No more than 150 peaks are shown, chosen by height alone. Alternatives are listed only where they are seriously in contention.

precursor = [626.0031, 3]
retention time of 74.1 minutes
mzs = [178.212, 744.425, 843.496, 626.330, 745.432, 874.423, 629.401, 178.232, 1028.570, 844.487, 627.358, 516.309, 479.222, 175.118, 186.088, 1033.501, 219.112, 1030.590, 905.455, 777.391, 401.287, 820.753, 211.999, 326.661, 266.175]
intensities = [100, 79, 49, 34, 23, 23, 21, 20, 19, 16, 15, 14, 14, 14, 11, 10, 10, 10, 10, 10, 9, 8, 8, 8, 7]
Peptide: STK(gg)QAFAGQVDLDLLR (confidence 99%)
PTMs: a diglycine remnant of ubiquitin on K3 | Theoretical neutral mass: 1874.9850 Da | Matched intensity: 52% | Bonds covered: 9 of 15 | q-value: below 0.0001 | Neutral mass: 1874.987 Da | Residues whose order the peaks leave open: S1-F6
Peak labels:
mz,ion
175.118,y1
401.287,y3
516.309,y4
629.401,y5
744.425,y6
843.496,y7
1028.570,y9
777.391,b6
905.455,b8
1033.501,b9
186.088,internal GQ
219.112,internal AF
745.432,y6 M+1

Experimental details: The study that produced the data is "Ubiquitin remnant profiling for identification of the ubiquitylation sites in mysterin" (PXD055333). The biological source of the sample is Homo sapiens. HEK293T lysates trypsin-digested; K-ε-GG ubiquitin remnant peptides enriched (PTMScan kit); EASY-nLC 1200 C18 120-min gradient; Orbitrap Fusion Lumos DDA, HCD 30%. Recorded for this sample: strain: HEK293T; material: cells; extract: K-ε-GG ubiquitin remnant peptide enrichment. Cleaved with trypsin. The instrument was Orbitrap Fusion Lumos, and the fragmentation method was HCD.